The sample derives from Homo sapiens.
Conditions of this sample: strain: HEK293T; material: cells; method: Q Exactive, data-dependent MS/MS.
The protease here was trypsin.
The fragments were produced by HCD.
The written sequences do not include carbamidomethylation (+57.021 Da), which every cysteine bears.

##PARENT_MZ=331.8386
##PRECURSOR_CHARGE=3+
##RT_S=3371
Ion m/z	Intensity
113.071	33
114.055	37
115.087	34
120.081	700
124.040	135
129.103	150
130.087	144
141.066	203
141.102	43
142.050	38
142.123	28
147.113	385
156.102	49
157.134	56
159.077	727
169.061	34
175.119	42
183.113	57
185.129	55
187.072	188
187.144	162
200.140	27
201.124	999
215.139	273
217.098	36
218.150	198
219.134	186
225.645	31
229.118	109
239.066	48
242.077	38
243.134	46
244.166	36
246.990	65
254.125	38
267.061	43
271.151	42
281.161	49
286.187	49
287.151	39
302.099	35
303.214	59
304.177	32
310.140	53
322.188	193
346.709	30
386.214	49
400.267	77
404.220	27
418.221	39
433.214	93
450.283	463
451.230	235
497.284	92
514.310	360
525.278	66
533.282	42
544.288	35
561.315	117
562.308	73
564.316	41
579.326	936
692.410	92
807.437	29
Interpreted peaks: 147.11: y1; 303.21: y2; 450.28: y3; 225.65: y3^2+; 579.33: y4; 692.41: y5; 346.71: y5^2+; 807.44: y6; 404.22: y6^2+; 187.07: b2; 302.10: b3; 129.10: y1-H2O; 130.09: y1-NH3; 286.19: y2-NH3; 561.32: y4-H2O; 281.16: y4-H2O^2+; 169.06: b2-H2O; 159.08: a2; 201.12: int(DI-CO); 215.14: int(IE-CO); 229.12: int(DI); 243.13: int(IE); 304.18: int(FR); 120.08: imm. F
Putative peptide: DADIEFRK
ID confidence: 99%
Modified residues: none; Molecular formula: C43H68N12O15; Calculated mass: 992.4927 Da; Error: +1.3 ppm; Explained intensity: 64%; Backbone bonds with an ion: 6 of 7; Neutral mass: 992.494 Da; Residues the ladder does not order: D1-A2